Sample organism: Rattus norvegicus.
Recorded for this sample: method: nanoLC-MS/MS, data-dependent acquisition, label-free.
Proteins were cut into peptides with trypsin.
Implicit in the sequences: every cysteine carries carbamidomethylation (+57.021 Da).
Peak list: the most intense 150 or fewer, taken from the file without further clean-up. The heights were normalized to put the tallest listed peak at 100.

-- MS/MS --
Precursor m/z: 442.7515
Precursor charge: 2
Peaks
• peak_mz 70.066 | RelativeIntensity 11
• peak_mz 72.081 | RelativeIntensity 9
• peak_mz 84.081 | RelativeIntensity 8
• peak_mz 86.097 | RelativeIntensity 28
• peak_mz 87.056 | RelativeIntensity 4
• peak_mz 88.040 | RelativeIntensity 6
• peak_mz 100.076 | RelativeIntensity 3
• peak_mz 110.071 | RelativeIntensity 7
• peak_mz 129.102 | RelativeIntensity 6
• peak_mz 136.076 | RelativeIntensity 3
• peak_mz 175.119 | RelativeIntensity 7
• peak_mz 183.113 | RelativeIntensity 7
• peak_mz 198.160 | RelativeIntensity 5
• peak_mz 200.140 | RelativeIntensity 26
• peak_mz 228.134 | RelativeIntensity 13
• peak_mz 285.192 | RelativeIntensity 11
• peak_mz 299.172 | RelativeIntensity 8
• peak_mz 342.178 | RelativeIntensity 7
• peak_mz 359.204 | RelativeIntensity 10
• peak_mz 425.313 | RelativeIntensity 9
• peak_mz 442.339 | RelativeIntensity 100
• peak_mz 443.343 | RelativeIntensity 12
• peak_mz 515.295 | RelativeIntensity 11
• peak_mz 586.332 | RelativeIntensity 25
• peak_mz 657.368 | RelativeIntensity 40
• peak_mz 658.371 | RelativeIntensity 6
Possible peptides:
- NLAAGVPSR, 99%
Precursor error: +1.0 ppm | Intensity explained: 54% | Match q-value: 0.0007 | Observed mass: 883.488 Da | Residues the ladder does not order: N1-L2, G5-V6, P7-S8
Peak labels: 657.368 y7, 86.097 L/I immonium, 200.140 a2, 586.332 y6, 228.134 b2, 515.295 y5, 70.066 P immonium, 359.204 y3, 72.081 V immonium, 299.172 b3, 342.178 y3-17, 175.119 y1, 658.371 y7 M+1, 87.056 a1